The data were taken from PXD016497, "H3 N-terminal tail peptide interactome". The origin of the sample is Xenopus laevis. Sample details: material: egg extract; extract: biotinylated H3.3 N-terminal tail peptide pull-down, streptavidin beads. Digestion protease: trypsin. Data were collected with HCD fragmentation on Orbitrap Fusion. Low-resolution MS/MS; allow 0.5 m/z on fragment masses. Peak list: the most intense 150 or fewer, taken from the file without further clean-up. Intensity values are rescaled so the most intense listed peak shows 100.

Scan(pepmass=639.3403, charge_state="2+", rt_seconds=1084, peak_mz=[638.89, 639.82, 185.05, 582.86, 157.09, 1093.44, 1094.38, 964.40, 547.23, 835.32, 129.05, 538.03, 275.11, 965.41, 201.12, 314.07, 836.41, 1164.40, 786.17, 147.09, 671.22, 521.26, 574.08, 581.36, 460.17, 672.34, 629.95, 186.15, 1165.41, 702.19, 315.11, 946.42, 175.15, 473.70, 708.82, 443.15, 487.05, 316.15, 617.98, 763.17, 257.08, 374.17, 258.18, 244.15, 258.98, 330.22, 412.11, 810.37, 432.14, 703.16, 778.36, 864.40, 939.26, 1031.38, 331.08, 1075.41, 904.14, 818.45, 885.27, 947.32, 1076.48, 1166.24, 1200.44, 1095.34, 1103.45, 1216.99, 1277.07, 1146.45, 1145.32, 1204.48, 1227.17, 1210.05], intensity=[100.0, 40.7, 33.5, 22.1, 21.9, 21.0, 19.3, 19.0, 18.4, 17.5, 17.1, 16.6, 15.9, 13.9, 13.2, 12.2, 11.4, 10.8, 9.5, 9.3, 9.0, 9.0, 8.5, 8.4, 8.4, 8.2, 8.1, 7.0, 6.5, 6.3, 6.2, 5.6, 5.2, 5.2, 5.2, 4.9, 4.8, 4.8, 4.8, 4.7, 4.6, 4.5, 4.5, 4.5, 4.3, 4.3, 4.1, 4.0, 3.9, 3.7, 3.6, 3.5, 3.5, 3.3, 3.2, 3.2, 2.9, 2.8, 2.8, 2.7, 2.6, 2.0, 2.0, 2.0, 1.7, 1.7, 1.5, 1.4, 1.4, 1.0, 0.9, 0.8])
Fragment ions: {"147.09": "y1", "275.11": "y2", "374.17": "y3", "521.26": "y4", "778.36": "y6", "835.32": "y7", "964.40": "y8", "1093.44": "y9", "547.23": "y9^2", "1164.40": "y10", "582.86": "y10^2", "185.05": "b2", "314.07": "b3", "443.15": "b4", "129.05": "y1-18", "257.08": "y2-18", "946.42": "y8-18", "1075.41": "y9-18", "1146.45": "y10-18", "157.09": "a2", "1103.45": "a10", "836.41": "y7 M+1", "965.41": "y8 M+1", "1165.41": "y10 M+1"}
Peptide: LAEEGEQFVKK [firm, 99%]
Modified residues: none | Matched intensity: 43% | From protein: Sterol carrier protein 2-like (LOC108715604, A0A8J1KJD2) | Position in protein: 37-47 | Taxon: Xenopus laevis | Observed mass: 1276.666 Da | Stretches of unproven order: E6-Q7